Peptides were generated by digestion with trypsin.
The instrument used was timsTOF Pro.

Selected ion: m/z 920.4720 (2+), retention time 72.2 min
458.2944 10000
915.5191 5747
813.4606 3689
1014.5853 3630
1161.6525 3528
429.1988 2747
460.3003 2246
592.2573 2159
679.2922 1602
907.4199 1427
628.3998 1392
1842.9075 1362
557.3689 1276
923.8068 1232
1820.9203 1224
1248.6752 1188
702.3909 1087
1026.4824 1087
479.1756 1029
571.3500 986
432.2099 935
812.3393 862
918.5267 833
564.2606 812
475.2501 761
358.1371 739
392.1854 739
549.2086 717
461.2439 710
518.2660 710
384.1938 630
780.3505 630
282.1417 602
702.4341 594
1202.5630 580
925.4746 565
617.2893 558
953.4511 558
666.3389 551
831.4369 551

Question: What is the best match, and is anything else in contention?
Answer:
1. AEIDYSFVTGEAVPITK: 0.99

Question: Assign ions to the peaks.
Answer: 429.1988 is b4; 458.2944 is y4; 557.3689 is y5; 592.2573 is b5; 628.3998 is y6; 679.2922 is b6; 907.4199 is b8-H2O; 915.5191 is y9; 1014.5853 is y10; 1026.4824 is b9; 1161.6525 is y11; 1248.6752 is y12
Likely also present: LADTYLMEAEALGGTGAR, 2+, precursor 919.95. Ions: 461.2439 is y5; 518.2660 is y6; 702.3909 is y8; 831.4369 is y9